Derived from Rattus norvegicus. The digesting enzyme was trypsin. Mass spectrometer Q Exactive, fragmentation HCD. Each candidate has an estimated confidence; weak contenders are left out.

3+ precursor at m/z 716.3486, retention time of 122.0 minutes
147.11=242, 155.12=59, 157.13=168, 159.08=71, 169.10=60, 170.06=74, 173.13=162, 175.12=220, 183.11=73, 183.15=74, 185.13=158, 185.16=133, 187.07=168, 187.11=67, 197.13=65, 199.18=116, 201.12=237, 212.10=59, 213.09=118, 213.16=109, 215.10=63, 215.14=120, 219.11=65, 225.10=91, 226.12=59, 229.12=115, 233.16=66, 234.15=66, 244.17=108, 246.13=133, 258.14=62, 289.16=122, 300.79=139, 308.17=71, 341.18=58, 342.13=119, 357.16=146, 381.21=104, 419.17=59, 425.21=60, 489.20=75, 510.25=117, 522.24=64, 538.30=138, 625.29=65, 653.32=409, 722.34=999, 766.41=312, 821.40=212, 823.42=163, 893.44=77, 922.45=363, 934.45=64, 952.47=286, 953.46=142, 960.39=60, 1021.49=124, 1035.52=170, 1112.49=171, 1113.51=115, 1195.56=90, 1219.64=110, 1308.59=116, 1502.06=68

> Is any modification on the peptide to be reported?
Yes. Modification entry: carbamidomethylation on C10.

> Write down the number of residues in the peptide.
The peptide has 19 residues.

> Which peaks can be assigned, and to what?
  147.11 y1
  234.15 y2
  381.21 y3
  510.25 y4
  625.29 y5
  722.34 y6
  821.40 y7
  922.45 y8
  1035.52 y9
  1195.56 y10
  225.10 b2
  425.21 b4
  538.30 b5
  653.32 b6
  766.41 b7
  823.42 b8
  952.47 b9
  1112.49 b10
  953.46 y17-NH3++
  934.45 b9-H2O
  159.08 int. GE-CO
  173.13 int. TV-CO
  183.11 int. TV-H2O
  185.16 int. VL-CO
  187.07 int. GE
  197.13 int. VP
  201.12 int. TV
  213.09 int. PD
  213.16 int. VL
  215.14 int. LT
  229.12 int. LD
  342.13 int. PDE
  489.20 int. PDEF

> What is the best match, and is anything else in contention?
HSTVLDIGEC(cam)LTVPDEFSK 99%